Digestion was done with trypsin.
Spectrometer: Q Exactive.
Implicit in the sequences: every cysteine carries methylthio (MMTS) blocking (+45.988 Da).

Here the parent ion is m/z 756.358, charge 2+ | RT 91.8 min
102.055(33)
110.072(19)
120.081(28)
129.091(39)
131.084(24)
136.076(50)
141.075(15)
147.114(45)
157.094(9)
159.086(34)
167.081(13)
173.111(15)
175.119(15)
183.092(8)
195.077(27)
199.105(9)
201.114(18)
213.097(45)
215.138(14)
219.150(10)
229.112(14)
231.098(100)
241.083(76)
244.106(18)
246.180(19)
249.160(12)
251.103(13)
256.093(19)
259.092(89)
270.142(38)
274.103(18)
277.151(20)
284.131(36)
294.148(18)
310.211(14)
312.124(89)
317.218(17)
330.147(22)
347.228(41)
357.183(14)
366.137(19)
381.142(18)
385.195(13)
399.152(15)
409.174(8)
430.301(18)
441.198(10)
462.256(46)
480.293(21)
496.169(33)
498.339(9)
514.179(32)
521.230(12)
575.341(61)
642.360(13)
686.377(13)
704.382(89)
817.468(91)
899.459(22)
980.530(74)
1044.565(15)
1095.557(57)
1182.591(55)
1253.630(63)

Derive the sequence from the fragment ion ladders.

At charge 2+, a precursor m/z of 756.358 gives a neutral mass of 1510.701 Da.

The y ladder begins at 19.018 (water plus a proton) and is read from the C-terminus:
y1 147.114: +128.096 = K
y2 246.180: +99.066 = V
y3 347.228: +101.048 = T
y4 462.256: +115.028 = D
y5 575.341: +113.085 = L/I
y6 704.382: +129.041 = E
y7 817.468: +113.086 = L/I
y8 980.530: +163.062 = Y
y9 1095.557: +115.027 = D
y10 1182.591: +87.034 = S
y11 1253.630: +71.039 = A
From the last y ion to the intact peptide (MH+): 258.08 = a gap consistent with E + E

Putting the steps together: (258.08 Da)ASDYLELDTVK. This is not a full sequence. L = Leu or Ile.

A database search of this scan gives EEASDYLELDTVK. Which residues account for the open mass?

258.08 Da is EE, whose residues add up to 258.085.
The whole peptide comes to 1510.704 Da, against 1510.701 measured.

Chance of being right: 99%
Peak labels:
231.098 a2
817.468 y7
704.382 y6
312.124 b3-H2O
259.092 b2
241.083 b2-H2O
980.530 y8
1253.630 y11
575.341 y5
1095.557 y9
1182.591 y10
136.076 immonium Y
462.256 y4
147.114 y1
347.228 y3
102.055 a1
514.179 b5-H2O
246.180 y2
256.093 int. ASD-H2O
274.103 int. ASD
399.152 b4-H2O
686.377 y6-H2O